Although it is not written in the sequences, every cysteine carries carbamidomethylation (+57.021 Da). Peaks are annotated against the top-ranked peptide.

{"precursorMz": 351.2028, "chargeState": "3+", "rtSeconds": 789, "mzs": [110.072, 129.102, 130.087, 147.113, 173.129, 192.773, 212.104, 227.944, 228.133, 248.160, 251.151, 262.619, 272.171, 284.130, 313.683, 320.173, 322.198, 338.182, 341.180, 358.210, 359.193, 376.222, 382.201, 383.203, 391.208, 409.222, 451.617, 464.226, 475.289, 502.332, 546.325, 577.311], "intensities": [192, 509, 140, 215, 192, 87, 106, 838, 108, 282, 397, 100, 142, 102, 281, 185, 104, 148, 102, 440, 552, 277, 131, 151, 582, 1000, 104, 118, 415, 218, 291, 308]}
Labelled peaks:
* 110.072 = Imm-H
* 129.102 = y1-18
* 130.087 = y1-17
* 147.113 = y1
* 228.133 = int. VQ
* 248.160 = y2
* 251.151 = b2
* 313.683 = y6-17^2
* 320.173 = b3-18
* 322.198 = y6^2
* 338.182 = b3
* 358.210 = y3-18
* 359.193 = y3-17
* 376.222 = y3
* 391.208 = b4-18
* 409.222 = b4
* 475.289 = y4
* 546.325 = y5
* 577.311 = b6
Suggested sequence: LHSAPAVQTK (confidence 99%)
Modified residues: none | Elemental formula: C46H78N14O14 | Matched intensity: 73% | Cleavages seen: 8 of 9 | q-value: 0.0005 | Protein: Trifunctional enzyme subunit beta, mitochondrial (Hadhb, Q99JY0) | Protein positions: 33-42 | Taxon: Mus musculus | Precursor neutral mass: 1050.587 Da | Peptide ends: one end was not made by the enzyme | Residues whose order the peaks leave open: L1-H2

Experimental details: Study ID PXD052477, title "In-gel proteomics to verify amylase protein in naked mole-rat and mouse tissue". Species in the dataset: Mus musculus and Heterocephalus glaber. The study asks how naked mole-rat hearts handle glycogen under anoxia and whether amylase protein is present in naked mole-rat and mouse organs. Heart, liver and brain homogenates from both species were separated by SDS-PAGE, and bands in the expected amylase size ranges were excised and analysed by proteomics to verify amylase. The sample: extract: in-gel tryptic digest. Proteins were digested with trypsin. Setup: Orbitrap Exploris 480, HCD.